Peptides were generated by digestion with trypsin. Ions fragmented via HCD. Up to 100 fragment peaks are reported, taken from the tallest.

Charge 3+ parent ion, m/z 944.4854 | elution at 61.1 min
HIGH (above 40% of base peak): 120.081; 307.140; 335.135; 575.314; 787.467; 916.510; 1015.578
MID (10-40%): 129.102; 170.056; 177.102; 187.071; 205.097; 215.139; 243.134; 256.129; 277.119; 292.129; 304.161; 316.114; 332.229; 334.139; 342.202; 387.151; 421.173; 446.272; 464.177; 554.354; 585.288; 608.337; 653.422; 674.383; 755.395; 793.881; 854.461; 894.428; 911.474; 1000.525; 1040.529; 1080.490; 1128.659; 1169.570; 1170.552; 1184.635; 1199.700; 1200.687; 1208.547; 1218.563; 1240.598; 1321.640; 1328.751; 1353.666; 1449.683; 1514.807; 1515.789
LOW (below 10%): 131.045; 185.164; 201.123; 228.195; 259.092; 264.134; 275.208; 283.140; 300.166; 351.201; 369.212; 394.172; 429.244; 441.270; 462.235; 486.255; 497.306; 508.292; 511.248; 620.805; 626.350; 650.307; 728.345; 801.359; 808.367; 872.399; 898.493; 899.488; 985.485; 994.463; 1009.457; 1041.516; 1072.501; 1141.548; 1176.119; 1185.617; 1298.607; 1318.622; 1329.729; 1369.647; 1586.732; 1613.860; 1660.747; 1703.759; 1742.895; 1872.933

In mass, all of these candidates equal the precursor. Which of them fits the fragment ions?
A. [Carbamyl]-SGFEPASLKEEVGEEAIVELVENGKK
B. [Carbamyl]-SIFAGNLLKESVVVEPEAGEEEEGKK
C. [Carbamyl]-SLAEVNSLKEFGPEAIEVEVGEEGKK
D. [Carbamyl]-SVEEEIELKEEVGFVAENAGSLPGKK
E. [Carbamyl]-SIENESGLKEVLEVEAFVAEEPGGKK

Answer: A
Matching b and y ions: 20 for A, 5 for B, 3 for C, 4 for D and 3 for E.

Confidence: 0.99
Fragment annotation:
m/z 120.08: imm. F
m/z 129.10: y1-H2O
m/z 131.05: b1
m/z 170.06: b2-H2O
m/z 177.10: int(GF-CO)
m/z 187.07: int(GE)
m/z 201.12: int(SL)
m/z 205.10: int(GF)
m/z 215.14: int(EL-CO)
m/z 243.13: int(EL)
m/z 256.13: int(PAS)
m/z 259.09: int(EE)
m/z 275.21: y2
m/z 277.12: int(FE)
m/z 300.17: int(NGK)
m/z 307.14: a3
m/z 316.11: int(GEE)
m/z 332.23: y3
m/z 334.14: int(GFE)
m/z 335.14: b3
m/z 342.20: int(IVE)
m/z 369.21: int(PASL)
m/z 387.15: int(GEEA)
m/z 429.24: y4-NH3
m/z 441.27: int(VELV)
m/z 446.27: y4
m/z 464.18: b4
m/z 486.26: int(KEEV)
m/z 497.31: int(PASLK)
m/z 508.29: y9 2+
m/z 575.31: y5
m/z 626.35: int(PASLKE)
m/z 674.38: y6
m/z 787.47: y7
m/z 808.37: b15-NH3 2+
m/z 898.49: y8-H2O
m/z 899.49: y8-NH3
m/z 916.51: y8
m/z 1000.53: y18 2+
m/z 1015.58: y9
m/z 1072.50: b10-NH3
m/z 1128.66: y10
m/z 1176.12: y22-NH3 2+
m/z 1184.64: y22 2+
m/z 1199.70: y11
m/z 1218.56: b11
m/z 1328.75: y12
m/z 1514.81: y14
m/z 1613.86: y15